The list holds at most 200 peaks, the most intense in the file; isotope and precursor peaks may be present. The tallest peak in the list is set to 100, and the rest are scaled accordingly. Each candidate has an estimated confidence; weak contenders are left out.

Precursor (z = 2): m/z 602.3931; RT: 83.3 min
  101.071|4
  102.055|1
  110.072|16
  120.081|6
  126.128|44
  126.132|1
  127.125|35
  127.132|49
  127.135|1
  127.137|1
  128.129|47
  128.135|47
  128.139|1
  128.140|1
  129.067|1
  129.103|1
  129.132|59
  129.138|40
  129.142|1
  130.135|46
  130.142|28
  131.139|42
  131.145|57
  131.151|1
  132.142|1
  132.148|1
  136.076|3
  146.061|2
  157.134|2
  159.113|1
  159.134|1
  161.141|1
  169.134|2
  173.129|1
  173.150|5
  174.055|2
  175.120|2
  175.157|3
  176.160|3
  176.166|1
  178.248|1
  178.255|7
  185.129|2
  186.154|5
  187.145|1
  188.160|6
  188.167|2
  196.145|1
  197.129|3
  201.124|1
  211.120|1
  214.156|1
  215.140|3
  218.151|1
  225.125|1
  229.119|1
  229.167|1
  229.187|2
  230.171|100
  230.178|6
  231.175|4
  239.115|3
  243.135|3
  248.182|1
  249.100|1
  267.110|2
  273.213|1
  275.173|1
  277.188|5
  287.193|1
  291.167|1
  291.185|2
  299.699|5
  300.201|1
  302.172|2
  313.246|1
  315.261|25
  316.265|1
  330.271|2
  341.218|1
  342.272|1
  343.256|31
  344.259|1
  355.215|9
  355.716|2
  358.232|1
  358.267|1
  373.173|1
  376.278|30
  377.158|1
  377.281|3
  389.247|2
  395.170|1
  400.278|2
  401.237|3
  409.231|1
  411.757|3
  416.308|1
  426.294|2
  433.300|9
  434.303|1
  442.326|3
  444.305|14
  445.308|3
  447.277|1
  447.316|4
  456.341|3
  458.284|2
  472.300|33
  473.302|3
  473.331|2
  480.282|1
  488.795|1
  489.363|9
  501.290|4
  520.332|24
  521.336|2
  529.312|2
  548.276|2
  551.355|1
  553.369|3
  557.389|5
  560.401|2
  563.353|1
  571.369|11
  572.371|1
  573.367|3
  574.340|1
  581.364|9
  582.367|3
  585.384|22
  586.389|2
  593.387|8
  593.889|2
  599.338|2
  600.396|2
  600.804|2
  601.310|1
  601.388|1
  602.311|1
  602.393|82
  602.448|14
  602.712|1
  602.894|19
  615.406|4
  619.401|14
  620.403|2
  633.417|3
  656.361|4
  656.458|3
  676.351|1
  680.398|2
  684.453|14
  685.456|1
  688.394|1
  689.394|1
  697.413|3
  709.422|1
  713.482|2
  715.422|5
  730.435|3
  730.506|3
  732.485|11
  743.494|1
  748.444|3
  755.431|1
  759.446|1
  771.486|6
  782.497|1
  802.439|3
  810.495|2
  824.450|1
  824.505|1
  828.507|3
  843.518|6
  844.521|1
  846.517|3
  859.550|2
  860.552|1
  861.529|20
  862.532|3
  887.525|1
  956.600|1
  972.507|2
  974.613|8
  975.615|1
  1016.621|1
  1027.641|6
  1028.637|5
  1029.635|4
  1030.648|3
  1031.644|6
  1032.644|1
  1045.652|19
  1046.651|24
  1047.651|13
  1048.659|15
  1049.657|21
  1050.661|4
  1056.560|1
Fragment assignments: 376.278 (y1 +K[TMT6plex]); 433.300 (y2 +G); 520.332 (y3 +S); 619.401 (y4 +V); 732.485 (y5 +L); 861.529 (y6 +E); 343.256 (b1 +[TMT6plex]-I); 472.300 (b2 +E); 585.384 (b3 +L); 684.453 (b4 +V); 771.486 (b5 +S); 828.507 (b6 +G); 358.267 (y1-H2O); 601.388 (y4-H2O); 358.232 (y5-NH3^2); 843.518 (y6-H2O); 810.495 (b6-H2O); 315.261 (a1); 444.305 (a2); 557.389 (a3); 656.458 (a4); 743.494 (a5); 593.387 (prec-H2O^2); 602.393 (prec^2); 102.055 (immonium E); 230.171 (intact tag); 126.128 (reporter); 126.132 (reporter); 127.125 (reporter); 127.132 (reporter); 127.135 (reporter); 127.137 (reporter); 128.129 (reporter); 128.135 (reporter); 128.139 (reporter); 128.140 (reporter); 129.132 (reporter); 129.138 (reporter); 129.142 (reporter); 130.135 (reporter); 130.142 (reporter); 131.139 (reporter); 131.145 (reporter); 131.151 (reporter); 132.142 (reporter M+1); 132.148 (reporter M+1); 231.175 (intact tag M+1); 316.265 (a1 M+1); 344.259 (b1 M+1); 377.281 (y1 M+1); 434.303 (y2 M+1); 445.308 (a2 M+1); 473.302 (b2 M+1); 521.336 (y3 M+1); 586.389 (b3 M+1); 593.889 (prec-H2O^2 M+1); 602.894 (prec^2 M+1); 620.403 (y4 M+1); 685.456 (b4 M+1); 844.521 (y6-H2O M+1); 862.532 (y6 M+1)
Proposed peptides:
1. [TMT6plex]-IELVSGK[TMT6plex] (prob. 99%)
Modified residues: a TMT 6/10/11-plex tag on the N-terminus and a TMT 6/10/11-plex tag on K7
Formula: C49[13C]8H100N10[15N]2O15
Calculated mass: 1202.7640 Da
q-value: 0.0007
Source protein: DUF362 domain-containing protein (Dhaf_0920, B8FY96)
Location: 342-348
Protein's organism: Desulfitobacterium hafniense
Measured neutral mass: 1202.772 Da

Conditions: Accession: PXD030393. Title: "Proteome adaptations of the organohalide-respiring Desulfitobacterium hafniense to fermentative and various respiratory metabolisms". Source organism: Desulfitobacterium hafniense DCB-2. Experimental condition: strain: DCB-2; material: cells; extract: OFF-Gel peptide fraction; fraction: 07. The peptides result from digestion with trypsin. The fragmentation method was HCD, and the measurements were made on Orbitrap Fusion Lumos.